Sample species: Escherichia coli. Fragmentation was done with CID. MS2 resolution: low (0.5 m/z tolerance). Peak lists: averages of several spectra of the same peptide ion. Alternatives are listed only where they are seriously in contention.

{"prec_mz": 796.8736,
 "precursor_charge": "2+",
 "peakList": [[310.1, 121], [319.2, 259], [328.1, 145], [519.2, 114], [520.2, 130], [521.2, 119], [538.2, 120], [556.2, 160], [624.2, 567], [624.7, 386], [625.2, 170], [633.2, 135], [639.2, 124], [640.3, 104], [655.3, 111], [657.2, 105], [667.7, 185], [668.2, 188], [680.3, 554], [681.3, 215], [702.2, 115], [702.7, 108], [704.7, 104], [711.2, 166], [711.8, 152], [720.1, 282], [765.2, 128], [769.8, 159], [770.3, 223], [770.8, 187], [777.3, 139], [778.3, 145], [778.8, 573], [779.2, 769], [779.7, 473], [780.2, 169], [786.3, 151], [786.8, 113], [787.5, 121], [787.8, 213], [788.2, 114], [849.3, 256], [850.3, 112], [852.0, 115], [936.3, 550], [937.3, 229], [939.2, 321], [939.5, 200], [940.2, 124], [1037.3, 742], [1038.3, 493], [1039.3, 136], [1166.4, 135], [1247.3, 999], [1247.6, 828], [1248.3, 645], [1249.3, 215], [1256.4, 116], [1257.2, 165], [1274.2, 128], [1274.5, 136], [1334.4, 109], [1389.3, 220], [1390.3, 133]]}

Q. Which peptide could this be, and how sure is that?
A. GNSSPITSESNTVDGK
Est. probability: 0.99

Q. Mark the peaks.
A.
- y3, 319.2
- y5, 519.2
- y6, 633.2
- y7, 720.1
- y8, 849.3
- y9, 936.3
- y10, 1037.3
- y12, 1247.3
- y12^2, 624.2
- y13, 1334.4
- y13^2, 667.7
- y14^2, 711.2
- b6, 556.2
- b7, 657.2
- b13, 1274.5
- b14, 1389.3
- b4-H2O, 328.1
- b6-H2O, 538.2
- b7-H2O, 639.2
- b13-H2O, 1256.4
- y7-H2O or y14-H2O^2, 702.2
- precursor-H2O^2, 787.8
- y8+i, 850.3
- y9+i, 937.3
- y10+i, 1038.3
- b14+i, 1390.3

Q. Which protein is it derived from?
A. Colicin I receptor (cirA, P17315), residues 305 to 320.

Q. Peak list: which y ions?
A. y3, y5, y6, y7, y8, y9, y10, y12, y13 and y14.